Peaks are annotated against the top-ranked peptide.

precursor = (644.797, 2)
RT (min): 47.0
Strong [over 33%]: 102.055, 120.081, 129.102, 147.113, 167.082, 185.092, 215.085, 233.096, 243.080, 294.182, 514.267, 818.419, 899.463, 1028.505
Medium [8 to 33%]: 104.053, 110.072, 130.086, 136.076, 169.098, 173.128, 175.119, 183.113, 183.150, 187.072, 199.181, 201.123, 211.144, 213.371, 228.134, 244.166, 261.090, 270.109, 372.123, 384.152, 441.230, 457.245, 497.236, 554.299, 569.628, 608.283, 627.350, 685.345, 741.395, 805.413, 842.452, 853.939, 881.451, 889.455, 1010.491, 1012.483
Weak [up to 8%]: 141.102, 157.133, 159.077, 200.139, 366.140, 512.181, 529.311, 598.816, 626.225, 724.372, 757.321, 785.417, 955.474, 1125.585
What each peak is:
y4	514.27
a2	233.10
y8	899.46
a1	102.06
y2	294.18
y1-H2O	129.10
y1	147.11
F immonium	120.08
y9	1028.51
b2-H2O	243.08
y6	741.40
y5	627.35
b2	261.09
y1-NH3	130.09
Y immonium	136.08
y3	457.25
int(NI)	228.13
y9-H2O	1010.49
int(EG)	187.07
M immonium	104.05
b3-H2O	372.12
y8-H2O	881.45
y4-NH3	497.24
y8-H2O²⁺	441.23
int(GT)	159.08
b7-H2O	757.32
y6-NH3	724.37
int(NI-CO)	200.14
Call: EMEGTNIGYFK
Est. probability: 99%
Share of listed intensity explained: 59%; Precursor neutral mass: 1287.579 Da; Stretches of unproven order: E1-M2, G4-T5

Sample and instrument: The sample was sourced from Maribacter sp. MAR_2009_72. The sample: strain: MAR_2009_72 (DSM 29384); material: cells; medium: HaHa_100V with 0.3 g/L casamino acids; treatment: galactose; dose: 2 g/L; time: harvest at OD600 0.25. Protease for the digest: trypsin. Instrument = Q Exactive HF; fragmentation = HCD.